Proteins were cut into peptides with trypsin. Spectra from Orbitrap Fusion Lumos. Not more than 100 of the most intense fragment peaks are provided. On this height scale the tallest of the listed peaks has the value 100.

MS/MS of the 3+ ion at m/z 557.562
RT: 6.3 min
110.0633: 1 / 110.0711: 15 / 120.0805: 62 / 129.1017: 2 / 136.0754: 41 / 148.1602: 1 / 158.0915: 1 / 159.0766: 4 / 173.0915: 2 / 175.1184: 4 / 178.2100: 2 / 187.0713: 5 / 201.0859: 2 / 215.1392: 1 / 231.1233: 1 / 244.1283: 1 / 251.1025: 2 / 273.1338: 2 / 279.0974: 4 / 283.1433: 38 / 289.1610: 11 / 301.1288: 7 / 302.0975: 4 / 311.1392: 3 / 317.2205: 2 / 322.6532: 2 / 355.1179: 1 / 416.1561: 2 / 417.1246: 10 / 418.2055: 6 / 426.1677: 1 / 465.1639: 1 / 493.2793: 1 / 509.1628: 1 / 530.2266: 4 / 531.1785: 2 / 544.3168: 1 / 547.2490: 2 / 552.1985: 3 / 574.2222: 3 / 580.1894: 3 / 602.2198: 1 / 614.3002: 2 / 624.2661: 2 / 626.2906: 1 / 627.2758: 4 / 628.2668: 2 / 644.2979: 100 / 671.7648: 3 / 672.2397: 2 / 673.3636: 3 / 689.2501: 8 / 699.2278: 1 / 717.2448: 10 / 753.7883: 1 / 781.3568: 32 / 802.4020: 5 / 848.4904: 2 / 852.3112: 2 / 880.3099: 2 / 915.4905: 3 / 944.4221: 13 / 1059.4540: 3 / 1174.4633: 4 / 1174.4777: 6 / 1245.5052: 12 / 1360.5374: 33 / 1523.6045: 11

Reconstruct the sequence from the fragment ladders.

The precursor, m/z 557.562 with charge state 3+, has neutral mass 1669.664 Da.

Stepping through the y ions from the C-terminus, beginning from water plus a proton (19.018):
y1 175.1184: +156.1006 = R
y2 289.1610: +114.0426 = N
y3 418.2055: +129.0445 = E
y4 547.2490: +129.0435 = E
y5 644.2979: +97.0489 = P
y6 781.3568: +137.0589 = H
y7 944.4221: +163.0653 = Y
y8 1059.4540: +115.0319 = D
y9 1174.4777: +115.0237 = D
y10 1245.5052: +71.0275 = A
y11 1360.5374: +115.0322 = D
y12 1523.6045: +163.0671 = Y
Last y ion to MH+: 147.07 = F

b ions in order from the N-terminus, measured from a proton (1.007):
b2 311.1392: +310.1319 = a gap (could be F + Y, in either order)
b3 426.1677: +115.0285 = D

Result: FYDADDYHPEENR, 1669.664 Da (calculated).

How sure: 0.99
Peaks accounted for: 110.0711 (Imm-H), 120.0805 (Imm-F), 136.0754 (Imm-Y), 158.0915 (y1-NH3), 159.0766 (int. DA-CO), 175.1184 (y1), 187.0713 (int. DA), 251.1025 (int. YD-CO), 273.1338 (int. YH-CO), 279.0974 (int. YD), 283.1433 (a2), 289.1610 (y2), 301.1288 (int. YH), 302.0975 (int. DAD), 311.1392 (b2), 322.6532 (y5++), 416.1561 (int. DYH), 417.1246 (int. DADD), 418.2055 (y3), 426.1677 (b3), 465.1639 (int. YDAD), 530.2266 (y8++), 547.2490 (y4), 626.2906 (y5-H2O), 627.2758 (y5-NH3), 644.2979 (y5), 671.7648 (y11-H2O++), 753.7883 (y12-NH3++), 781.3568 (y6), 944.4221 (y7), 1059.4540 (y8), 1174.4777 (y9), 1245.5052 (y10), 1360.5374 (y11), 1523.6045 (y12)
Probable second peptide in the scan: AEIEELQQR [z=2] - 201.0859 (b2), 544.3168 (y4), 673.3636 (y5), 802.4020 (y6), 915.4905 (y7)